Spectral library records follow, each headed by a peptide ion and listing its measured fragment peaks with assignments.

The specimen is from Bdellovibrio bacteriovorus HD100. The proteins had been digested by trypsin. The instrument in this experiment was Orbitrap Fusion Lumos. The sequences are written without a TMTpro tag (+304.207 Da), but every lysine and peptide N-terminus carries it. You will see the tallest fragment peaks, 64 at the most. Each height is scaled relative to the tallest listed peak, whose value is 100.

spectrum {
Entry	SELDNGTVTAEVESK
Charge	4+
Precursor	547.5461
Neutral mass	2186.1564
Ion m/z	norm. int.	ion
201.087	6.4	int. AE
201.123	10.1	int. TV
226.164	5.5	y1++
226.822	16.9
229.118	9.6	int. LD
230.077	5.6	int. DN
230.170	5.0
254.150	3.9
255.109	4.5
269.680	11.7	y2++
302.134	17.3	int. TAE
305.214	14.4	whole tag
316.189	5.5
325.114	4.5
325.195	5.1	y3-H2O++
353.109	5.5
357.728	3.6
374.235	3.5
388.288	5.8
392.246	15.8	b1
401.202	7.3	int. VTAE
451.320	68.8	y1
451.729	5.8
460.735	18.5
479.743	9.0
488.257	6.4
493.249	10.5
493.295	7.4	a2
502.254	22.3
511.259	13.0
521.289	76.6	b2
537.791	25.9
538.351	100.0	y2
593.307	28.3
602.311	14.3
611.316	7.0
628.825	7.5
634.376	38.4	b3
637.829	6.7
649.383	22.0	y3-H2O
667.394	49.2	y3
702.352	3.7
731.390	4.4	b4-H2O
740.914	2.8
749.399	50.2	b4
766.465	10.2	y4
803.492	3.3
861.465	3.2
863.444	13.5	b5
877.495	3.0	y5-H2O
895.504	4.5	y5
902.454	3.0	b6-H2O
903.440	3.4	b6-NH3
920.464	13.2	b6
966.548	2.9	y6
977.501	3.0
985.490	3.5
986.474	7.2
1003.500	17.0	b7-H2O
1004.490	11.2	b7-NH3
1021.508	11.0	b7
1067.585	3.0	y7
1102.575	3.8	b8-H2O
1120.583	3.3	b8
}
Match probability: 99%

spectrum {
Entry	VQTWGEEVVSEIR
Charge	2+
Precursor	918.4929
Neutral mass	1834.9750
Ion m/z	norm. int.	ion
226.817	13.1
226.833	2.2
230.170	9.4
232.176	2.6
233.178	4.0
271.175	3.5	y2-NH3
288.202	32.6	y2
305.214	18.2	whole tag
316.112	2.7	int. GEE
376.287	25.1	a1
404.282	74.4	b1
417.243	2.9	y3
438.747	3.1
487.250	2.1	y4-NH3
491.313	5.1
503.268	4.6
504.277	8.8	y4
504.344	2.9	a2
532.340	26.4	b2
567.790	6.2
603.343	6.6	y5
605.392	2.6	a3
615.377	3.4	b3-H2O
617.325	4.8
619.372	5.5
633.388	21.7	b3
690.409	7.4
702.412	17.0	y6
791.472	5.4	a4
801.455	3.4	b4-H2O
803.497	5.6
819.467	15.3	b4
831.454	15.8	y7
876.487	4.3	b5
896.480	6.3
909.487	18.0	prec-H2O++
942.486	2.1	y8-H2O
960.497	3.5	y8
1005.529	11.2	b6
1017.519	29.2	y9
1134.571	19.4	b7
1203.598	25.5	y10
1233.640	12.8	b8
1286.627	2.2	y11-H2O
1304.643	29.2	y11
1332.711	10.2	b9
1414.697	6.4	y12-H2O
1415.679	11.7	y12-NH3
1419.734	2.4	b10
1432.703	47.8	y12
1530.771	3.4	b11-H2O
1531.769	13.2	b11-NH3
1548.780	6.9	b11
1603.804	8.5
1606.817	11.4
1657.825	11.4
1674.843	66.4
1675.843	100.0
1678.852	90.4
1680.860	73.4
1703.844	1.9
1704.842	5.8
1706.848	5.9
1708.855	3.3
}
Match probability: 99%

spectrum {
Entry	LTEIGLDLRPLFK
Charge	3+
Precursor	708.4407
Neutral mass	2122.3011
Ion m/z	norm. int.	ion
226.814	15.9
226.830	13.4
230.170	21.6
232.177	6.3
233.180	6.6
253.166	6.7
305.214	19.4	whole tag
323.225	25.4
376.251	6.4
388.288	6.7
404.285	8.5
414.250	5.7
418.298	23.1	b1
434.256	6.3
451.320	20.3	y1
458.774	10.0
475.320	11.1
539.358	99.2	y6++
588.357	15.3	y7-NH3++
588.406	6.0
598.387	10.1	y2
601.314	5.9
618.377	6.3
620.382	5.6
623.389	9.0
644.902	5.9	y8-NH3++
648.389	20.5	b3
658.400	9.6	b9++
666.379	15.0
699.443	5.9
699.937	6.4
731.462	6.7
737.415	30.1
738.462	5.8	y10++
761.475	10.6	b4
796.465	6.2
802.499	11.1
808.527	23.5	y4
818.494	9.6	b5
836.483	26.0
846.010	5.5
852.490	6.6
853.503	15.0	y12++
917.575	17.3
920.584	13.7
981.586	46.5
982.085	100.0
983.590	67.0
1046.603	39.5	b7
1077.707	7.0	y6
1158.679	8.2
1175.707	45.0	y7-NH3
1186.724	6.4
1243.739	7.1
1254.759	22.5
1256.755	24.1
1258.762	42.2
1260.772	68.8
1288.783	13.7	y8-NH3
1720.976	7.1
1801.030	17.2
1803.024	21.3
1809.051	20.9
1813.061	14.8
}
Match probability: 99%

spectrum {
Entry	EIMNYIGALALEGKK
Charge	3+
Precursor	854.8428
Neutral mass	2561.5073
Ion m/z	norm. int.	ion
226.828	16.0
230.170	24.6
305.214	17.0	whole tag
396.715	9.7
434.257	58.6	b1
451.319	43.1	y1
470.825	32.2	y3++
478.247	38.0
534.789	24.6
535.346	14.6	y4++
547.340	48.5	b2
554.353	14.6
563.299	50.8
591.888	23.4	y5++
598.818	20.0
610.895	15.6
627.406	22.6	y6++
649.378	14.8
660.429	10.3
678.380	40.2	b3
683.949	12.5	y7++
717.451	16.2
719.466	10.3	y8++
741.438	23.7
747.977	26.9	y9++
785.526	12.8
792.423	88.6	b4
804.519	10.8	y10++
848.837	13.2	prec-H2O+++
883.621	9.3	y2
927.491	17.4	a5
940.642	53.9	y3
943.073	10.6	y12++
955.486	96.3	b5
1008.591	12.0	y13++
1056.604	17.1	b14++
1065.132	11.6	y14++
1068.568	43.2	b6
1069.687	41.1	y4
1125.591	27.2	b7
1129.657	10.6
1167.174	13.2
1182.769	41.3	y5
1193.179	11.4
1195.190	12.7
1196.627	40.8	b8
1200.697	11.4
1201.194	55.9
1201.692	98.7
1203.197	63.6
1204.199	100.0
1253.806	39.1	y6
1309.713	18.1	b9
1334.816	10.1
1339.830	13.5
1366.886	18.7	y7
1380.748	20.5	b10
1494.950	37.2	y9
1608.031	11.0	y10
1622.884	10.7	b12
2240.245	11.0
2242.244	14.1
2248.267	11.3
2252.282	20.3
}
Match probability: 99%